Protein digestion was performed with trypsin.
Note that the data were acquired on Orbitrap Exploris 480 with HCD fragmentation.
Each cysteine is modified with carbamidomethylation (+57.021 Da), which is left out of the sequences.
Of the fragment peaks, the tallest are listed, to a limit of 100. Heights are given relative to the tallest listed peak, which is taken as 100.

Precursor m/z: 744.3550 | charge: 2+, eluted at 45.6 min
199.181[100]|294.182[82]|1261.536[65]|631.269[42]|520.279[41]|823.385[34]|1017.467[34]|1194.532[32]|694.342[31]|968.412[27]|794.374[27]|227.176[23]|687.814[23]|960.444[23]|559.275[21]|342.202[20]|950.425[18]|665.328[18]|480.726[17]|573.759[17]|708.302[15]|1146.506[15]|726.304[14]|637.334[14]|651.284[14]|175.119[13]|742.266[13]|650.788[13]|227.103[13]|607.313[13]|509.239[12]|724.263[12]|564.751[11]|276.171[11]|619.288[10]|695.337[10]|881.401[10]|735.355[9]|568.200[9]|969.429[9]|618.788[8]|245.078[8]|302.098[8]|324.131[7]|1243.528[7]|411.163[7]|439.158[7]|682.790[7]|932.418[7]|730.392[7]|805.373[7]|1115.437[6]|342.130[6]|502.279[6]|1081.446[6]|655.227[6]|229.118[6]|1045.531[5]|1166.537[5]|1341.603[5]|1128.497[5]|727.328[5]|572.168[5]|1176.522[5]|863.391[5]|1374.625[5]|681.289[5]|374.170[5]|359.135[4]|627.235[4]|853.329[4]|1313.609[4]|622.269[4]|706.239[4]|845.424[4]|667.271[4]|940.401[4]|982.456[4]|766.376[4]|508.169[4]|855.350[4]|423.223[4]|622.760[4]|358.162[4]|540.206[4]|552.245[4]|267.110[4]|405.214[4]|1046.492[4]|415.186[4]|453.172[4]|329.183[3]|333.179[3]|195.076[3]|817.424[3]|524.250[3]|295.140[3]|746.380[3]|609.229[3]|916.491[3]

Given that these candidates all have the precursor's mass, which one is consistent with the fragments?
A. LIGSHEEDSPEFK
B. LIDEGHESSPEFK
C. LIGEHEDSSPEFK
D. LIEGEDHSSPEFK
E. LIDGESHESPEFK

B

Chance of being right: 99%
Fragment annotation: 199.18 a(2) | 227.10 internal-PE | 227.18 b(2) | 229.12 internal-ID | 245.08 internal-DE | 267.11 internal-HE | 276.17 y(2)-18 | 294.18 y(2) | 302.10 internal-DEG | 324.13 internal-EGH | 342.20 b(3) | 358.16 internal-IDE | 374.17 internal-PEF | 405.21 y(3)-18 | 411.16 internal-GHES | 415.19 internal-IDEG | 423.22 y(3) | 439.16 internal-DEGH | 453.17 internal-EGHE | 480.73 y(8)^2+ | 509.24 y(9)^2+ | 520.28 y(4) | 564.75 y(10)-18^2+ | 573.76 y(10)^2+ | 607.31 y(5) | 622.27 y(11)-18^2+ | 622.76 y(11)-17^2+ | 631.27 y(11)^2+ | 637.33 a(6) | 665.33 b(6) | 687.81 y(12)^2+ | 694.34 y(6) | 735.36 prec-18^2+ | 766.38 a(7) | 794.37 b(7) | 805.37 y(7)-18 | 823.39 y(7) | 863.39 b(8)-18 | 881.40 b(8) | 950.43 b(9)-18 | 960.44 y(8) | 1017.47 y(9) | 1128.50 y(10)-18 | 1146.51 y(10) | 1166.54 a(11) | 1176.52 b(11)-18 | 1194.53 b(11) | 1243.53 y(11)-18 | 1261.54 y(11) | 1313.61 a(12) | 1341.60 b(12) | 1374.63 y(12)